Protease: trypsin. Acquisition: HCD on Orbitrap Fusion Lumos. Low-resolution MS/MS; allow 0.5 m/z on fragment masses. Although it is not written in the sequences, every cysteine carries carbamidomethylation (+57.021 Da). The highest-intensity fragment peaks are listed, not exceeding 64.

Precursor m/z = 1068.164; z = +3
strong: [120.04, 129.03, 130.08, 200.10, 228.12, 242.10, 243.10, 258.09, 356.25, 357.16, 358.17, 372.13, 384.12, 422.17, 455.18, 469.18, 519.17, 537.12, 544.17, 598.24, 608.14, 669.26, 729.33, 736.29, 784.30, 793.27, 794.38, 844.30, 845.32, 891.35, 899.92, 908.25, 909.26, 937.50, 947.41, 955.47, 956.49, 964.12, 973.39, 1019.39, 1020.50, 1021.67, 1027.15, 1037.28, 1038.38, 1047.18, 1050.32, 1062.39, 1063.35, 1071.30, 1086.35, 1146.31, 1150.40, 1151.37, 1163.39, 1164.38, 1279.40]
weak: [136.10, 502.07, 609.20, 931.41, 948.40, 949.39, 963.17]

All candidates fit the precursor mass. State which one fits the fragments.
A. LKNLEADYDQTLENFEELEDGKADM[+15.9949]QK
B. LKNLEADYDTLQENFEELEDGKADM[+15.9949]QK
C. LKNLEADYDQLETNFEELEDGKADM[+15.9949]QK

It is B, LKNLEADYDTLQENFEELEDGKADM[+15.9949]QK. Matched b and y ions by option: 23 for A, 25 for B and 21 for C.

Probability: 99%
Annotation:
- y3 +M[+15.9949]QK, 422.17
- y4 +D, 537.12
- y5 +A, 608.14
- y6 +K, 736.29
- y7 +G, 793.27
- y8 +D, 908.25
- y9 +E, 1037.28
- y10 +L, 1150.40
- y11 +E, 1279.40
- y15 2+, 899.92
- y16 2+ +Q, 964.12
- y17 2+ +L, 1020.50
- b2 +LK, 242.10
- b3 +N, 356.25
- b4 +L, 469.18
- b5 +E, 598.24
- b6 +A, 669.26
- b7 +D, 784.30
- b8 +Y, 947.41
- b10 +DT, 1163.39
- b17 2+, 1027.15
- y1-H2O, 129.03
- y9-H2O or b26 3+, 1019.39
- imm. F, 120.04
- imm. Y, 136.10
- y5 iso1, 609.20
- y7 iso1, 794.38
- y8 iso1, 909.26
- b8 iso1, 948.40
- y9 iso1, 1038.38
- y10 iso1, 1151.37
- b10 iso1, 1164.38